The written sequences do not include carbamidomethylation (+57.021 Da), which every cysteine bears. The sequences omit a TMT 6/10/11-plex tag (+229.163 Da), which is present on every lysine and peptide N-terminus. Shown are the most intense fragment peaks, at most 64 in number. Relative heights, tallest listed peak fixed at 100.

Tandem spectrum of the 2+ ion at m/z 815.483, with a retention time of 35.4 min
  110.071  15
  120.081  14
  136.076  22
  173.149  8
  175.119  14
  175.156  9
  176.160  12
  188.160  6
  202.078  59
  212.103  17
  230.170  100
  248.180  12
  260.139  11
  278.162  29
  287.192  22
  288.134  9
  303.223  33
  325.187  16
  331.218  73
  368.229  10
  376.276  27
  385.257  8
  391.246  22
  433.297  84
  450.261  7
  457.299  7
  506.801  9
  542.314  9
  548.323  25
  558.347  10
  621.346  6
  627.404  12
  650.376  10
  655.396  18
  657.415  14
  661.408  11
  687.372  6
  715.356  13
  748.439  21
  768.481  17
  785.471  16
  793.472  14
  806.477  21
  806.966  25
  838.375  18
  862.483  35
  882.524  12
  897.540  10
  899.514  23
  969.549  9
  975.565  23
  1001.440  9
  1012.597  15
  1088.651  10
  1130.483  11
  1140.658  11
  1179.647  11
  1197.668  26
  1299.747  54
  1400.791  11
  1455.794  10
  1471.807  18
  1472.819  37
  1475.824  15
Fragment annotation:
376.276 → y1 +K
433.297 → y2 +G
548.323 → y3 +N[Deamidated]
661.408 → y4 +I
748.439 → y5 +S
862.483 → y6 +N
975.565 → y7 +L
1088.651 → y8 +L
1299.747 → y10 +PN
650.376 → y10++
331.218 → b1 +T
542.314 → b3 +PN
655.396 → b4 +L
768.481 → b5 +L
882.524 → b6 +N
969.549 → b7 +S
1197.668 → b9 +IN[Deamidated]
1179.647 → b9-H2O
303.223 → a1
627.404 → a4
806.477 → prec-H2O++
806.966 → prec-NH3++
212.103 → internal PN
325.187 → internal PNL
230.170 → whole tag
Candidate sequences:
* TPNLLNSIN[Deamidated]GK: secure
Mods: deamidation on N9
Theoretical neutral mass: 1628.9503 Da
Share of listed intensity explained: 55%
Bonds covered: 9 of 10
Neutral mass: 1628.951 Da
Stretches of unproven order: P2-N3

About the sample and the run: Sampled organism(s): Chryseobacterium sp. P567. Conditions of this sample: strain: WX1; material: cells; time: 24 h; medium: doxycycline degradation medium. Peptides were generated by digestion with trypsin. Spectra were recorded on Orbitrap Exploris 480 using HCD fragmentation.